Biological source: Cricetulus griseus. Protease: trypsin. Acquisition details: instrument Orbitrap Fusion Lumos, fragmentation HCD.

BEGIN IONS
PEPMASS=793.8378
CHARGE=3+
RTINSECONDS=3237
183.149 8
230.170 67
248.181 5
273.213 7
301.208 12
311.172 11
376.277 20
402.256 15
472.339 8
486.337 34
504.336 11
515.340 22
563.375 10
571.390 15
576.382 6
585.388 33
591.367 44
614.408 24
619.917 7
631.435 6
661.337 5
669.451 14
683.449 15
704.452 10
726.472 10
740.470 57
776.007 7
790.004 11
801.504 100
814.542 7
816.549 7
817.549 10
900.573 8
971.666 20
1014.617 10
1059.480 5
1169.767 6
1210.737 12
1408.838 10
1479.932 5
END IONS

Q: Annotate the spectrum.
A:
y1	376.277
y2	504.336
y3	591.367
y4	704.452
y5	801.504
y6	900.573
y7	1014.617
y9	1210.737
y11	1408.838
b1	301.208
b2	402.256
b3	515.340
b4	614.408
b5	971.666
b5^2	486.337
b7	1169.767
b7^2	585.388
b9^2	683.449
b10	1479.932
b10^2	740.470
b11^2	790.004
b7-18^2	576.382
a1	273.213
PVN internal	311.172
cleaved tag	230.170

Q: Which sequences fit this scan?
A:
1. (tmt)-ATLVK(tmt)PTPVNVPISQK(tmt) - 99%

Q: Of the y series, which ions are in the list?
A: y1, y2, y3, y4, y5, y6, y7, y9 and y11.

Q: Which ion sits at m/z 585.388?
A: Ion b7^2 is the peak at m/z 585.388: the first 7 residues (ATLVKPT), charge 2+.